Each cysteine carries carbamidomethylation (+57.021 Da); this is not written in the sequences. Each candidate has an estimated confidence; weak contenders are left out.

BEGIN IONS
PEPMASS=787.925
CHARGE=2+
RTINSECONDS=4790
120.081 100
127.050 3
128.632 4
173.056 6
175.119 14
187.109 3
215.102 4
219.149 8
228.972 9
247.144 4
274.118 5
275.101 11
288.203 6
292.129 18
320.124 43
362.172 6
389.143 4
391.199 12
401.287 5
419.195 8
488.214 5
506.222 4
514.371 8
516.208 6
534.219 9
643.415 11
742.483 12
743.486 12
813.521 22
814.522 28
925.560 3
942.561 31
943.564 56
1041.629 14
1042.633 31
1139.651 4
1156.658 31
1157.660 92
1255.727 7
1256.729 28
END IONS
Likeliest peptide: N(deam)GFVDVEAVELILR (confidence 98%)
Elemental formula: C71H115N17O23; Cleavages seen: 12 of 13; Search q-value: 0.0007; Neutral mass: 1573.835 Da
Peak labels:
| m/z | ion |
|---|---|
| 175.119 | y1 |
| 288.203 | y2 |
| 401.287 | y3 |
| 514.371 | y4 |
| 643.415 | y5 |
| 742.483 | y6 |
| 813.521 | y7 |
| 942.561 | y8 |
| 1041.629 | y9 |
| 1156.658 | y10 |
| 1255.727 | y11 |
| 173.056 | b2 |
| 320.124 | b3 |
| 419.195 | b4 |
| 534.219 | b5 |
| 516.208 | b5-H2O |
| 292.129 | a3 |
| 391.199 | a4 |
| 506.222 | a5 |
| 187.109 | internal VD-CO |
| 215.102 | internal VD |
| 219.149 | internal FV-CO |
| 247.144 | internal FV |
| 362.172 | internal FVD |
| 120.081 | imm. F |

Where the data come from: The sample: organism: Metallosphaera javensis; material: whole cells; treatment: none (host monoculture). Proteolysis was carried out with trypsin. The measurements used Orbitrap Exploris 480 as the mass spectrometer and HCD for fragmentation.